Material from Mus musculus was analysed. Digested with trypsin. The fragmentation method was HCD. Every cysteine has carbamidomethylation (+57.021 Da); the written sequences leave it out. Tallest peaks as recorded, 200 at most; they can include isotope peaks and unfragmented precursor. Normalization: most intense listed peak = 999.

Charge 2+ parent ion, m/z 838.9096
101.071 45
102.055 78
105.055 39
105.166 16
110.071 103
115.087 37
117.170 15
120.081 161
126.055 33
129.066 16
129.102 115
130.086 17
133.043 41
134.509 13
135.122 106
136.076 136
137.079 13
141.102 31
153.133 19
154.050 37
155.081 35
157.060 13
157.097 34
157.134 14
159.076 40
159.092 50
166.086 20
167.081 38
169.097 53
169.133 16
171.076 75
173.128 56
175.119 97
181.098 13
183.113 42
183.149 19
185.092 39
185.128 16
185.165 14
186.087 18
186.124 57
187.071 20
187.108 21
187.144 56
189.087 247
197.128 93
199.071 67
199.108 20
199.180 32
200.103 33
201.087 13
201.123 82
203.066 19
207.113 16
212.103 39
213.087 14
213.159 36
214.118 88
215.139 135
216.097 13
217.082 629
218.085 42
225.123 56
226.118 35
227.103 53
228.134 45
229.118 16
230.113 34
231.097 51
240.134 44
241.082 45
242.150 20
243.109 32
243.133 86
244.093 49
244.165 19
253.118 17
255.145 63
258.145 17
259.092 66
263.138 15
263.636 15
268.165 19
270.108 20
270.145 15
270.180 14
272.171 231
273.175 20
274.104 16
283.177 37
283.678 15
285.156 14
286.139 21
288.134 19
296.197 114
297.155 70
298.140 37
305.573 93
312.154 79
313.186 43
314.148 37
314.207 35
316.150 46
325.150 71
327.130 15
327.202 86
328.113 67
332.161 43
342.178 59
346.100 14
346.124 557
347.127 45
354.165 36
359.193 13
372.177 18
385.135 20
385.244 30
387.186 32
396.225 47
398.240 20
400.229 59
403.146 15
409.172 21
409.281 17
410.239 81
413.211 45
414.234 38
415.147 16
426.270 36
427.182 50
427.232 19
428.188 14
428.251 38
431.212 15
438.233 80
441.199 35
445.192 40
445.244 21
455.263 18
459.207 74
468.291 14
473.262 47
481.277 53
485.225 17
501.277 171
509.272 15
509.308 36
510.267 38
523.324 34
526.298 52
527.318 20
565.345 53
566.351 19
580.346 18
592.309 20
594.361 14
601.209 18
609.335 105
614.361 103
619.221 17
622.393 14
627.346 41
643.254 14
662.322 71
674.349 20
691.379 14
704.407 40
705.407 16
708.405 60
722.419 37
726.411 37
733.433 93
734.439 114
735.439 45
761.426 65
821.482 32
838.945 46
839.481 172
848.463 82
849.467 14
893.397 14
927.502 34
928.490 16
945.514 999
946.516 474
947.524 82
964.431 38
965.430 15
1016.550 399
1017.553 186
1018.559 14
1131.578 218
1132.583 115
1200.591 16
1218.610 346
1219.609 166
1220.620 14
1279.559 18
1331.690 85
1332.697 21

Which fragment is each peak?
imm. Q (101.071); imm. E (102.055); imm. F (120.081); int(AP-CO) (141.102); int(PS-CO) (157.097); int(DA-CO) (159.076); int(PS-H2O) (167.081); int(AP) (169.097); int(LS-CO) (173.128); y1 (175.119); int(LS-H2O) (183.113); int(PS) (185.092); int(DA) (187.071); int(IT-CO) (187.144); a2 (189.087); int(IT-H2O) (197.128); b2-H2O (199.071); int(LS) (201.123); int(SD) (203.066); int(TQ-H2O) (212.103); int(IT) (215.139); b2 (217.082); b2 M+1 (218.085); int(EL-H2O) (225.123); int(QP) (226.118); int(TQ) (230.113); int(EE-CO) (231.097); int(EE-H2O) (241.082); int(EL) (243.133); y2-NH3 (255.145); int(EE) (259.092); y2 (272.171); y2 M+1 (273.175); int(SDA) (274.104); int(LSD-H2O) (298.140); int(PSF-H2O) (314.148); int(LSD) (316.150); b3-H2O (328.113); int(PSF) (332.161); b3 (346.124); b3 M+1 (347.127); int(EEL-H2O) (354.165); int(EEL) (372.177); int(LSDA) (387.186); y3 (400.229); a4 (431.212); b4-H2O (441.199); int(ELSD) (445.192); int(PSFI) (445.244); b4 (459.207); y8^2 (473.262); y4 (501.277); y5 (614.361); b6-H2O (643.254); int(PSFITQ) (674.349); y6 (761.426); y7 (848.463); y7 M+1 (849.467); y8-H2O (927.502); y8-NH3 (928.490); y8 (945.514); y8 M+1 (946.516); y8 M+2 (947.524); y9 (1016.550); y9 M+1 (1017.553); y9 M+2 (1018.559); y10 (1131.578); y10 M+1 (1132.583); y11-H2O (1200.591); y11 (1218.610); y11 M+1 (1219.609); y11 M+2 (1220.620); y12 (1331.690); y12 M+1 (1332.697)

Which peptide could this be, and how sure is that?
SEELSDAPSFITQPR (secure, 99%)

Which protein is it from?
Titin (Ttn, A2ASS6), residues 34916 to 34930.